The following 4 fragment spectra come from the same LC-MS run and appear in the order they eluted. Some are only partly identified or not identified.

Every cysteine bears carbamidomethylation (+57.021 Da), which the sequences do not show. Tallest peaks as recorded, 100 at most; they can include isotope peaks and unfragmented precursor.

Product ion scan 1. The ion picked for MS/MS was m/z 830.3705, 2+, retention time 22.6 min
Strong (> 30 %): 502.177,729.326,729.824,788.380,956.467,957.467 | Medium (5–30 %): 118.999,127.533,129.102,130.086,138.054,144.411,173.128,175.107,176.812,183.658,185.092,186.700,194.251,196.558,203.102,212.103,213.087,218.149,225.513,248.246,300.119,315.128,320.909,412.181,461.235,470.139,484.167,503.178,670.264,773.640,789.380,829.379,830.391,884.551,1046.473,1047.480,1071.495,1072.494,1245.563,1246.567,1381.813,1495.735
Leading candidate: TTPDSSDPAPTEAGDAK (90%)
Protein match: Deoxynucleotidyltransferase, terminal, interacting protein 2 (dnttip2, A0A671VJ26)
Neutral mass: 1658.726 Da
Peak identities:
mz,ion
218.149,y2
461.235,y5
788.380,y8
956.467,y10
1071.495,y11
1245.563,y13
729.326,y15^2
203.102,b2
129.102,y1-H2O
130.086,y1-NH3
185.092,b2-H2O
175.107,a2
213.087,int. PD
300.119,int. PDS
315.128,int. AGDA
502.177,int. PDSSD
503.178,int. PDSSD iso1
729.824,y15^2 iso1
789.380,y8 iso1
957.467,y10 iso1
1072.494,y11 iso1
1246.567,y13 iso1

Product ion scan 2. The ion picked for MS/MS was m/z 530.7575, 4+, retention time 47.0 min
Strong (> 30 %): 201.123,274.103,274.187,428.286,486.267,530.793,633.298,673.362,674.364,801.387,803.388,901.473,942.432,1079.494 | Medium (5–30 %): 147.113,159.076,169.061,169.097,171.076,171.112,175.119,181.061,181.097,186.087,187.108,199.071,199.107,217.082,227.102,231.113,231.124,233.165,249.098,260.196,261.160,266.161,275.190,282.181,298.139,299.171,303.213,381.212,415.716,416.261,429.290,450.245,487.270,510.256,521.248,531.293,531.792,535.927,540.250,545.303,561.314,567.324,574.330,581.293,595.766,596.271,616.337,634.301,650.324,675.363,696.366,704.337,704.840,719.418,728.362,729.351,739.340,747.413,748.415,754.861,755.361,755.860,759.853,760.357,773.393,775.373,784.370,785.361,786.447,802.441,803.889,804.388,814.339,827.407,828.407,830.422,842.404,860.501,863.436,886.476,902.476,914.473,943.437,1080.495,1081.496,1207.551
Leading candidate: LGQSEPTSLQHDMETYRK (99%)
Protein match: Transketolase (TKTL2, A0A671USA3)
Neutral mass: 2119.001 Da
Peak identities:
mz,ion
147.113,y1
303.213,y2
567.324,y4
696.366,y5
827.407,y6
942.432,y7
1079.494,y8
540.250,y8^2
1207.551,y9
704.337,y11^2
754.861,y12^2
803.388,y13^2
535.927,y13^3
171.112,b2
299.171,b3
595.766,y9-NH3^2
596.271,y9-NH3^2 iso1
704.840,y11^2 iso1
755.361,y12^2 iso1
755.860,y12^2 iso2
803.889,y13^2 iso1
804.388,y13^2 iso2
828.407,y6 iso1
943.437,y7 iso1
1080.495,y8 iso1
1081.496,y8 iso2
Further peaks fit a co-eluting peptide: KHPEASVNFAEFSK, charge 3, m/z 530.94; its peaks: b2 266.161, y3 381.212, y4 510.256, y5 581.293, b6 650.324, y6 728.362, y7 842.404, b8 863.436

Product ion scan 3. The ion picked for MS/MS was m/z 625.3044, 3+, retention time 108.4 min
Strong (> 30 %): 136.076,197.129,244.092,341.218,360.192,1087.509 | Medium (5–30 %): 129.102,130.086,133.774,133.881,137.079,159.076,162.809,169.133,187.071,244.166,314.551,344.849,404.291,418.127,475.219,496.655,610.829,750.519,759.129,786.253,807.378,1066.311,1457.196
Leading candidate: DAGAPVYLYEYQYPPK (90%)
Neutral mass: 1872.891 Da
Peak identities:
mz,ion
244.166,y2
341.218,y3
1087.509,y8
187.071,b2
244.092,b3
129.102,y1-H2O
130.086,y1-NH3
159.076,a2
169.133,int. PV-CO
197.129,int. PV
360.192,int. PVY
136.076,Imm-Y
137.079,Imm-Y iso1

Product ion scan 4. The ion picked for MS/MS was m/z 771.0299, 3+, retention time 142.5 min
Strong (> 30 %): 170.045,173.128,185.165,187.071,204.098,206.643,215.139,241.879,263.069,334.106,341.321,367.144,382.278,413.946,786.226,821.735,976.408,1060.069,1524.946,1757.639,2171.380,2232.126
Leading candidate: M(+15.99)DATAAELVEERDTALDFLGQ (60%)
Neutral mass: 2310.068 Da
Peak identities:
mz,ion
204.098,y2
263.069,b2
334.106,b3
187.071,y2-NH3

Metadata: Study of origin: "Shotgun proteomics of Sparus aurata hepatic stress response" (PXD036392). Taxonomy: Sparus aurata. Label-free shotgun proteomics of gilthead seabream liver to characterise the hepatic stress response. Three separate trials (overcrowding, repeated net handling with air exposure, and hypoxia) each compared a control group with a challenged group in triplicate tanks, with two fish sampled per tank. The sample: material: liver; trial: overcrowding; time: 54 days. Enzymatic digestion was performed using trypsin. What were the spectra measured on? Q Exactive.